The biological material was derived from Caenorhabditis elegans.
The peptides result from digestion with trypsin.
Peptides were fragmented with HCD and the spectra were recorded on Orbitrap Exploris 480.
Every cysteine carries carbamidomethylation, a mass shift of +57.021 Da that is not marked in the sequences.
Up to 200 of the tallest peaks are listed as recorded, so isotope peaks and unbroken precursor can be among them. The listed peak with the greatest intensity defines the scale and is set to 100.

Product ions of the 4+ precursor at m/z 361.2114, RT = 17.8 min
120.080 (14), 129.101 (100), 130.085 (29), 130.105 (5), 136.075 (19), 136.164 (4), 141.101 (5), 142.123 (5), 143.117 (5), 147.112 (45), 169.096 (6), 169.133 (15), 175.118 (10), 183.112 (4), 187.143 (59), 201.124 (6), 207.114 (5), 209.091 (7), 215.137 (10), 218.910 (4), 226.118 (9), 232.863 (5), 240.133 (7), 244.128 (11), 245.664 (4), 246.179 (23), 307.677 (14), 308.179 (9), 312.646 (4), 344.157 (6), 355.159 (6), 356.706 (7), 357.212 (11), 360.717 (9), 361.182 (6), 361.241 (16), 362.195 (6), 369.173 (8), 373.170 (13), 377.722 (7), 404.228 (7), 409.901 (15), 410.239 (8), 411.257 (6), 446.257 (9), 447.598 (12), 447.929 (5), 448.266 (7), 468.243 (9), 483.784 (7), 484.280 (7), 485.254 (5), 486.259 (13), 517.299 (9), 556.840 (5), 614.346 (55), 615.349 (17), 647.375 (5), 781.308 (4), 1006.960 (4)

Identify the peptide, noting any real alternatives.
TIDKEIKPAAEVK
Estimated confidence: 0.99

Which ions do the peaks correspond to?
y1-H2O+ 129.101, y1-NH3+ 130.085, y1-H2O+ 13C 130.105, int(PA-CO) 141.101, y1+ 147.112, int(PA) 169.096, a2+ 187.143, b2+ 215.137, int(PAA) 240.133, int(DK) 244.128, y2+ 246.179, y6++ 307.677, y6++ 13C 308.179, int(DKE-H2O) 355.159, p-H2O++++ 356.706, y3-H2O+ 357.212, int(PAAE) 369.173, int(DKE) 373.170, y11+++ 409.901, y11+++ 13C 410.239, y4+ 446.257, y12+++ 447.598, y12+++ 13C 447.929, y12+++ 13C2 448.266, int(PAAEV) 468.243, y9-H2O++ 483.784, y9-NH3++ 484.280, y5+ 517.299, y10++ 556.840, y6+ 614.346, y6+ 13C 615.349

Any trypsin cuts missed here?
1, namely after K4.

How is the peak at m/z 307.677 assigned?
For m/z 307.677, the assignment is y6++: the last 6 residues (PAAEVK), charge 2+.

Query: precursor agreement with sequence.
Error -1.6 ppm vs. calculated m/z 361.2120.